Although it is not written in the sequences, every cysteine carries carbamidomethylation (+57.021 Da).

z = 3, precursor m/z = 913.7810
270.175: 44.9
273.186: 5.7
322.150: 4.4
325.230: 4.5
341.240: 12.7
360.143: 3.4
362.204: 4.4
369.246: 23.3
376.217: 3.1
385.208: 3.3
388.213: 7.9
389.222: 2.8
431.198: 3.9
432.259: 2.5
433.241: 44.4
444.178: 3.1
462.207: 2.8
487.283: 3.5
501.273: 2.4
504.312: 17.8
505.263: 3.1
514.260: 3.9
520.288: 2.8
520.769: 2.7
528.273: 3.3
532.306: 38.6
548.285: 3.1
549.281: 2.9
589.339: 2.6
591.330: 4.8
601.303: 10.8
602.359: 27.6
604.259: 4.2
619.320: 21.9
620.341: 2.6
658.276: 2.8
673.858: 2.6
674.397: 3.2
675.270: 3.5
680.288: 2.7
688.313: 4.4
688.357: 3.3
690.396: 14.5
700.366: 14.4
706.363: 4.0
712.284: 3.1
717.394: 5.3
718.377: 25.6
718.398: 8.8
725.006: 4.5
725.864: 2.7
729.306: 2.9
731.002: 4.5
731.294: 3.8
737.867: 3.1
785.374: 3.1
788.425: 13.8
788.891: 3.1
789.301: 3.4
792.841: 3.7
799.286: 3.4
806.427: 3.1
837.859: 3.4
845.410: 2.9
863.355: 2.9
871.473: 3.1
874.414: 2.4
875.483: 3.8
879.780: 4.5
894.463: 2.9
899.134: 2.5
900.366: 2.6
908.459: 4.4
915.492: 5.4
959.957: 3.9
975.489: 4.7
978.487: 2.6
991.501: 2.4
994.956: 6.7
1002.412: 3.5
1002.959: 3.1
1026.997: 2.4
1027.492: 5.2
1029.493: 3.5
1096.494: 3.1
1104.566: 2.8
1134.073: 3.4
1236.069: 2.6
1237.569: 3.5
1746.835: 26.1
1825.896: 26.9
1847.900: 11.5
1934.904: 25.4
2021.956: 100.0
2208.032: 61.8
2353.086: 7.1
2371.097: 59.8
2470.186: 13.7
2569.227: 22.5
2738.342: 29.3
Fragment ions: y3 432.259; y5 602.359; y6 717.394; y7 788.425; y14^2 737.867; y16^2 845.410; y17 1746.835; y18 1847.900; y19 1934.904; y20 2021.956; y21 2208.032; y22 2371.097; y23 2470.186; y24 2569.227; b4 369.246; b5 532.306; b6 718.398; y6-17 700.366; y10-17^2 528.273; y20-17^2 1002.959; y22-18 2353.086; b9-18 975.489; a6 690.396; internal VVY 362.204; internal AVVY 433.241; internal VVYW 548.285
Assignment: VAVVYWSSTGNTEAMANAVADGIREK
Confidence: 0.99
Modifications: none; Precursor error: -4.5 ppm; Measured neutral mass: 2738.321 Da; Order not fixed by the main ion series: V1-A2, N11-T12, E13-V19, G22-I23, R24-K26

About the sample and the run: Proteins were subjected to digestion with trypsin.